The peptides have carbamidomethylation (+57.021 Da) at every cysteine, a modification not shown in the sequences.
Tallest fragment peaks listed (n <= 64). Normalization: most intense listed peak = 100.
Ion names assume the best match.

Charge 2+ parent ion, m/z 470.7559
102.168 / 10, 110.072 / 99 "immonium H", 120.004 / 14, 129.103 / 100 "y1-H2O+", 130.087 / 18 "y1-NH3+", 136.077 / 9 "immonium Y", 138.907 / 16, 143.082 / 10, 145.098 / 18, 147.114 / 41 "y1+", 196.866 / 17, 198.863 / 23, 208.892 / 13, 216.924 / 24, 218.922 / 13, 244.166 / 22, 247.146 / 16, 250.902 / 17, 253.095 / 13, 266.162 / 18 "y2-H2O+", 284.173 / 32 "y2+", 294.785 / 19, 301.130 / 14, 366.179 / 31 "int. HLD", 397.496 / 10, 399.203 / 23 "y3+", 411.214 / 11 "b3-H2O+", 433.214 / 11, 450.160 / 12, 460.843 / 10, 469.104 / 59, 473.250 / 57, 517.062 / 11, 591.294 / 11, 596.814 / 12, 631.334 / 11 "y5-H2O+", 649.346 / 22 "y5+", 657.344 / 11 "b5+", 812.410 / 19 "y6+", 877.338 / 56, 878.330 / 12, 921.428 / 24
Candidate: KYHLDHK - 99%
Modifications: none
Formula: C43H65N13O11
Monoisotopic mass: 939.4926 Da
Intensity explained: 45%
Cleavages seen: 5 of 6
Source protein: Sterol 24-C-methyltransferase (ERG6, O74198)
Position in protein: 167-173
Observed mass: 939.497 Da

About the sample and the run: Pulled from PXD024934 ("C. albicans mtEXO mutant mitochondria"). organism=Candida albicans. The digesting enzyme was trypsin. Fragmentation by HCD; spectra measured on LTQ Orbitrap Elite.